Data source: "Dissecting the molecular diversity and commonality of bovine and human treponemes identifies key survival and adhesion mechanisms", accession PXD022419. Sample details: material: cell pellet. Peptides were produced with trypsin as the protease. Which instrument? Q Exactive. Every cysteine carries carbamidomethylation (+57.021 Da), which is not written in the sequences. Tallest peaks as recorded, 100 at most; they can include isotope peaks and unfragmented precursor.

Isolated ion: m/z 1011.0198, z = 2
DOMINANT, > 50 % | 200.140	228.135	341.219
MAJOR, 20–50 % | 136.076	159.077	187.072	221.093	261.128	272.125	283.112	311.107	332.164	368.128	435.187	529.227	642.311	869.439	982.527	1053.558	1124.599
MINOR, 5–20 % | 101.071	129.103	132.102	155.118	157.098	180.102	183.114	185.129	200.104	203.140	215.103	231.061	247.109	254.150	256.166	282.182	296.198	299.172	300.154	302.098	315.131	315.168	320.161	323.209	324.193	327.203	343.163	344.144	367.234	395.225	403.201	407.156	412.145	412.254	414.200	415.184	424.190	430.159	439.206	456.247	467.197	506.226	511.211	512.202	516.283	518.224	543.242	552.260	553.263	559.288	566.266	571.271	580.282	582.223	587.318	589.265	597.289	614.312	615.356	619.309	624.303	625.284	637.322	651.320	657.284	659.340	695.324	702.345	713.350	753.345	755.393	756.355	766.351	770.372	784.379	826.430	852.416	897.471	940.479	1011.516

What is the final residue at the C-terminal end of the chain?
Leucine or isoleucine (L/I)

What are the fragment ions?
132.102	y1
203.140	y2
637.322	y6
228.135	b2
341.219	b3
456.247	b4
571.271	b5
642.311	b6
770.372	b7
869.439	b8
982.527	b9
1053.558	b10
1124.599	b11
185.129	y2-H2O
300.154	y3-H2O
619.309	y6-H2O
766.351	y7-H2O
323.209	b3-H2O
324.193	b3-NH3
624.303	b6-H2O
625.284	b6-NH3
753.345	b7-NH3
852.416	b8-NH3
200.140	a2
614.312	a6
256.166	LAA internal
272.125	GVD internal
299.172	AQV internal
302.098	DDA internal
315.131	DAQ internal
320.161	YGV internal
332.164	ALM[+15.9949] internal
343.163	GVDA internal
344.144	IDD internal
368.128	M[+15.9949]YG internal
403.201	AALM[+15.9949] internal
412.254	AQVL internal
414.200	DAQV internal
415.184	IDDA internal
424.190	LM[+15.9949]Y internal
430.159	DDAQ internal
435.187	YGVD internal
467.197	M[+15.9949]YGV internal
101.071	imm(Q)
136.076	imm(Y)

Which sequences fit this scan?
{"NLIDDAQVLAALM[+15.9949]YGVDAL": "almost certain"}

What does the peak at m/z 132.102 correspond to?
m/z 132.102 = y1; the last residue (L), charge 1+.

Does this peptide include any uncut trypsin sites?
Missed cleavages: none.